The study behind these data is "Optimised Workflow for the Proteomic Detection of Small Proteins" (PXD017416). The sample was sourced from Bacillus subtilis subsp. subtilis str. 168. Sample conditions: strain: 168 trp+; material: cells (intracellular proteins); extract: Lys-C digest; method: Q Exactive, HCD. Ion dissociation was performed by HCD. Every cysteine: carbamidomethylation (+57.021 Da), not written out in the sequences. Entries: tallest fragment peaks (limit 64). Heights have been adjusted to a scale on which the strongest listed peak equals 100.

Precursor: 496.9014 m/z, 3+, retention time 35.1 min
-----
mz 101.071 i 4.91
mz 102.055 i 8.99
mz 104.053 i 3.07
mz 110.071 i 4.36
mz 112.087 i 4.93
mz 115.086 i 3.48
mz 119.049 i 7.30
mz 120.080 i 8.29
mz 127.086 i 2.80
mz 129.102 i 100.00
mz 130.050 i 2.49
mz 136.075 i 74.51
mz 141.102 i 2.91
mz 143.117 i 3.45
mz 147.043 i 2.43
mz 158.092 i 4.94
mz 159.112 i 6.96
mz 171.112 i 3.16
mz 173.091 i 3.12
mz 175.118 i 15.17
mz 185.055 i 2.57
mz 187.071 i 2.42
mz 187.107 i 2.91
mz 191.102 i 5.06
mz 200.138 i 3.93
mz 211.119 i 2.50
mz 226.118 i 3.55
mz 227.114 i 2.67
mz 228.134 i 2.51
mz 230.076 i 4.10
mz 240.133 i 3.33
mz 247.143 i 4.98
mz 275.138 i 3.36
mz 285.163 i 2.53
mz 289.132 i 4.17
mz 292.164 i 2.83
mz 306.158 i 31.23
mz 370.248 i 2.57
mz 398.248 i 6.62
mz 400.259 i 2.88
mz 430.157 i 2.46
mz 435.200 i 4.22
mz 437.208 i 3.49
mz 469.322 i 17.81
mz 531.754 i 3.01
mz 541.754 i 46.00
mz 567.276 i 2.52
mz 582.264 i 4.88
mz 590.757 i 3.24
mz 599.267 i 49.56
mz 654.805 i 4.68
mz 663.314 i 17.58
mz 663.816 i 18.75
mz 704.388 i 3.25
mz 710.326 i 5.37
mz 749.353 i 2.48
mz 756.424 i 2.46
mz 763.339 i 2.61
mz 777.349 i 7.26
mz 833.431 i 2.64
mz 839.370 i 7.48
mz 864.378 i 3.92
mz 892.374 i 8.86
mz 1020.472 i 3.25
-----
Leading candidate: YKDSREQFEMR
How sure: 99%
Modified residues: none | Error: -0.2 ppm | Explained intensity: 55% | Bond coverage: 9 of 10 | Measured neutral mass: 1487.682 Da | Residues whose order the peaks leave open: S4-R5
Marked peaks:
y1 175.118
y2 306.158
y3 435.200
y4 582.264
y5 710.326
y6 839.370
y8^2 541.754
y9^2 599.267
y10^2 663.314
b2 292.164
y1-17 158.092
y2-17 289.132
y9-17^2 590.757
y10-17^2 654.805
b2-17 275.138
imm Q 101.071
imm E 102.055
imm M 104.053
imm R-17 112.087
imm F 120.080
imm Y 136.075
y10^2 iso1 663.816